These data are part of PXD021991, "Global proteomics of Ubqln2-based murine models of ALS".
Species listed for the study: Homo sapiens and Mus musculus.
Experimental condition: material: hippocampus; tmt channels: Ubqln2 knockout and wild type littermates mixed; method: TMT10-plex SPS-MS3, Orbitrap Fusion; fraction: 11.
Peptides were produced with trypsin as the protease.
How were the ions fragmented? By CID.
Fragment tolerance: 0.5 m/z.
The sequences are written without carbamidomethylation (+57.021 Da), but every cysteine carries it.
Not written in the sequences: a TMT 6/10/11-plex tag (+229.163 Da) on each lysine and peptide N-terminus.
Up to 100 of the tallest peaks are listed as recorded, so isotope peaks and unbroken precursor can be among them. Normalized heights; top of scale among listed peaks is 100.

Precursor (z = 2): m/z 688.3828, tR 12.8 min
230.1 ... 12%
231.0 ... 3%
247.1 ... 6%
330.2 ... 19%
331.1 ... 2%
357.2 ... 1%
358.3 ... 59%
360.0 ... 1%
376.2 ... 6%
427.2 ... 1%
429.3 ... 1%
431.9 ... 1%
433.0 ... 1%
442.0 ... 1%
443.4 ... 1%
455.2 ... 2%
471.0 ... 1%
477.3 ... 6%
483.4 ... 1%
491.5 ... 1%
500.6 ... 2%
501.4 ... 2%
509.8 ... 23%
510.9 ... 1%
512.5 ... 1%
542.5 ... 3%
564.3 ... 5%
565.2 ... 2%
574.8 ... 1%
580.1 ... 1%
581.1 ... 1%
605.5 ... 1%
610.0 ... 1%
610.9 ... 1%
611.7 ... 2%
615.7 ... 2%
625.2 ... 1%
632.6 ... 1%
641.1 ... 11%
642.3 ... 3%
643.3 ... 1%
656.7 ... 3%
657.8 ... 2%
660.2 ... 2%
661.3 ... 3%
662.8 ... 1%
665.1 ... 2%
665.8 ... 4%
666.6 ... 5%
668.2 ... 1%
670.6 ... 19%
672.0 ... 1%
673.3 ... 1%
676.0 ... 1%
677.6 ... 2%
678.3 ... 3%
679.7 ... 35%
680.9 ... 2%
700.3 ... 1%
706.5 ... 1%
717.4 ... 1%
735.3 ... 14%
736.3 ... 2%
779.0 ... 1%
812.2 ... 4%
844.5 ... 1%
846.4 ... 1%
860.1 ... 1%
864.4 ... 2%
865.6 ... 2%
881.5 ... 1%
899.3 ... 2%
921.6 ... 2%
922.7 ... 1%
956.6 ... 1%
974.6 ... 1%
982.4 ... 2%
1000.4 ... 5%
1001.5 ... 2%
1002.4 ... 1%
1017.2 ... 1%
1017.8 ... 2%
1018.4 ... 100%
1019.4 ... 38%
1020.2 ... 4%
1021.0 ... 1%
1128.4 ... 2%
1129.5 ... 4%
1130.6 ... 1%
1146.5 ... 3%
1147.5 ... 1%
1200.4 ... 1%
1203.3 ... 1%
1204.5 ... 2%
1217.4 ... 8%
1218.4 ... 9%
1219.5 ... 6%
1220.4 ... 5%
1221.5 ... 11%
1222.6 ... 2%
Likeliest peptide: QPGEGNSTK
Estimated confidence: secure, 99%
PTMs: only the fixed ones
Chemical formula: C52[13C]8H100N14[15N]2O20
Calculated monoisotopic mass: 1374.7509 Da
Error: +0.1 ppm
Measured neutral mass: 1374.751 Da
Residues the ladder does not order: P2-G3
What each peak is: a1 = 330.2 | b1 or y1-H2O = 358.3 | y1 = 376.2 | y2 = 477.3 | y8++ = 509.8 | y3 = 564.3 | y3 13C = 565.2 | b4 = 641.1 | b4 13C = 642.3 | y4-H2O = 660.2 | y4-NH3 = 661.3 | y4 = 678.3 | prec-H2O++ = 679.7 | y5 = 735.3 | y5 13C = 736.3 | b6 = 812.2 | y6 = 864.4 | y8 = 1018.4 | y8 13C = 1019.4